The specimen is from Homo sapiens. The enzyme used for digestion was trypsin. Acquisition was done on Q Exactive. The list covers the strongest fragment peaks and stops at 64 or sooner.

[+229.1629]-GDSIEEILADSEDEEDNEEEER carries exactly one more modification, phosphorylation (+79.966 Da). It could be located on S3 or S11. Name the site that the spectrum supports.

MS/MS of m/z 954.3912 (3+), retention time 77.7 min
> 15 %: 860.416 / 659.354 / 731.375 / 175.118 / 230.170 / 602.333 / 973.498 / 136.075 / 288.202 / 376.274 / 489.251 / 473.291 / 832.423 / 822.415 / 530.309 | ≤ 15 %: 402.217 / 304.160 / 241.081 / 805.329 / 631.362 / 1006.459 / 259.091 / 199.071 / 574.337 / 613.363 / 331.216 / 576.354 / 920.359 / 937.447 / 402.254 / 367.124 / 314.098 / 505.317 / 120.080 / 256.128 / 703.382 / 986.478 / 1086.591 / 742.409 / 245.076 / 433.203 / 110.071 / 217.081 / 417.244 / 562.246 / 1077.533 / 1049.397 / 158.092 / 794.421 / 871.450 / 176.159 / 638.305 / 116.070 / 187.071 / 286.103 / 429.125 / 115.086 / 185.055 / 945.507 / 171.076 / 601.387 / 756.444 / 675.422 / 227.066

Agreement with b4 at 602.333, b5 at 731.375 and b6 at 860.416 is found for S11 but not for S3. The residue carrying it is S11: [+229.1629]-GDSIEEILADS[+79.9663]EDEEDNEEEER.

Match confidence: very high
Marked peaks: y1-NH3 = 158.092, y1 = 175.118, cleaved tag = 230.170, y2 = 304.160, b2 = 402.217, y3 = 433.203, b3 = 489.251, y4 = 562.246, a4 = 574.337, b4 = 602.333, a5 = 703.382, b5 = 731.375, y6 = 805.329, a6 = 832.423, b6 = 860.416, y7 = 920.359, a7 = 945.507, b7 = 973.498, y8 = 1049.397, b8 = 1086.591